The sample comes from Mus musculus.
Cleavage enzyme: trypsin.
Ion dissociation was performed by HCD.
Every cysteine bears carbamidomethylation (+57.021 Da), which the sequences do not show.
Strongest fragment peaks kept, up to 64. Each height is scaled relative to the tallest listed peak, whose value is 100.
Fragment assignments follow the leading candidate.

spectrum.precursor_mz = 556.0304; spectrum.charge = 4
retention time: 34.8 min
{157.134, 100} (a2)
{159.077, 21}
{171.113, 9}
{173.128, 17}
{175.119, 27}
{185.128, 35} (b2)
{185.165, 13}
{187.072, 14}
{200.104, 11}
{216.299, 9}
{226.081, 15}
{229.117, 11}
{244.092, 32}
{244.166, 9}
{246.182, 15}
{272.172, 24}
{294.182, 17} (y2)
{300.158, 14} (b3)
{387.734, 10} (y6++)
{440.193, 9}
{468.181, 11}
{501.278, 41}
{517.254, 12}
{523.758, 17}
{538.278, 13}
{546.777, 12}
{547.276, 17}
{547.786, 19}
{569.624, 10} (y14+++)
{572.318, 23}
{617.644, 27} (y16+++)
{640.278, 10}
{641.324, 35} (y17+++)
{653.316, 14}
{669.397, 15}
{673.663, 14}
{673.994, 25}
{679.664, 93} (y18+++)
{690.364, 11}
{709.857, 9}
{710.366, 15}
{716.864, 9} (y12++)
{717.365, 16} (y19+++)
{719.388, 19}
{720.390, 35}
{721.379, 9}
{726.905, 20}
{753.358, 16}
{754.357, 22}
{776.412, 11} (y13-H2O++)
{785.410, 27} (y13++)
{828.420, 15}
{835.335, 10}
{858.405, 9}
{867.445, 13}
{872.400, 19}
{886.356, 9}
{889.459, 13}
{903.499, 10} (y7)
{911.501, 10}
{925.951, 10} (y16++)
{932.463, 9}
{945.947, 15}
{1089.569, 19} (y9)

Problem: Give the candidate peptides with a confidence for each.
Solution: ALDASGHHETLGEEQRPVFK - confident
Looks chimeric with: DAGM[+15.9949]FAPTQR (2+, m/z 555.26): y1 175.119, b2 187.072, b3 244.092, y4 501.278, y5 572.318, y6 719.388